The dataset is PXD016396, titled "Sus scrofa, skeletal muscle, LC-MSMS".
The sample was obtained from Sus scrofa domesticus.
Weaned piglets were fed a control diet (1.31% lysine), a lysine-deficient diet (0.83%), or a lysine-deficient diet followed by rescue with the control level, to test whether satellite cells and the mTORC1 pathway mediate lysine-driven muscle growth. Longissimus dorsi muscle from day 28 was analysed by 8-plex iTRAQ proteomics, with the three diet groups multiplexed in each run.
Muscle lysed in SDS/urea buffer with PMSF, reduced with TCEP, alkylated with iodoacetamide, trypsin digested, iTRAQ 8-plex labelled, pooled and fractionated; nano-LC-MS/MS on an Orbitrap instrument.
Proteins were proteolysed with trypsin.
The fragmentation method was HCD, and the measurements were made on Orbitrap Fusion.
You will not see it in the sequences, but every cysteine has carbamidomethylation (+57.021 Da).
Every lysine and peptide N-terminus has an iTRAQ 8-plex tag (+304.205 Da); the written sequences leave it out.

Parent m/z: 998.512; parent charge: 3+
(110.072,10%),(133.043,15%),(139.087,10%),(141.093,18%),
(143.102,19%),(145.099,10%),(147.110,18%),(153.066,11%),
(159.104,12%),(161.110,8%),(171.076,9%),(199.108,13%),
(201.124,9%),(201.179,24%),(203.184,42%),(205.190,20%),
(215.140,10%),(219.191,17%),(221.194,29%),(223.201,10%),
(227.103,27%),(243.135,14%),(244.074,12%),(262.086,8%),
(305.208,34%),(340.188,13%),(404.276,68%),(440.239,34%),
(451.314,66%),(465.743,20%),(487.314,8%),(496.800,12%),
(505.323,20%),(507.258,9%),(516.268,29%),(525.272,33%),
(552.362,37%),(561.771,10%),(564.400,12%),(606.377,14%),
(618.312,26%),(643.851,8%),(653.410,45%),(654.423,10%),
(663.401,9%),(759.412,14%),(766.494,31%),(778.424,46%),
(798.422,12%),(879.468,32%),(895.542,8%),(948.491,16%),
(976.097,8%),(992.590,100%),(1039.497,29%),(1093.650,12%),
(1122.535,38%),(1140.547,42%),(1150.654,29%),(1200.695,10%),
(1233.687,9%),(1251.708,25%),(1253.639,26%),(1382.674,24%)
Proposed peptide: VTTGDTCTLECTVTGTPELTTK [0.99]
Calculated mass: 2992.5194 Da; Bonds covered: 19 of 21; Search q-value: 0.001; Protein match: Titin (A0A480SN35); Location: 3064-3085
Fragment ions: 133.043: C(cam) immonium, 199.108: int TP, 201.124: int TV, 215.140: int TL, 227.103: int PE, 243.135: int LE, 244.074: int TC-18, 262.086: int TC, 340.188: int PEL, 404.276: b1, 451.314: y1, 487.314: b2-18, 496.800: y6^2, 505.323: b2, 552.362: y2, 606.377: b3, 653.410: y3, 663.401: b4, 766.494: y4, 778.424: b5, 879.468: b6, 895.542: y5, 992.590: y6, 1039.497: b7, 1093.650: y7, 1122.535: b8-18, 1140.547: b8, 1150.654: y8, 1233.687: y9-18, 1251.708: y9, 1253.639: b9, 1382.674: b10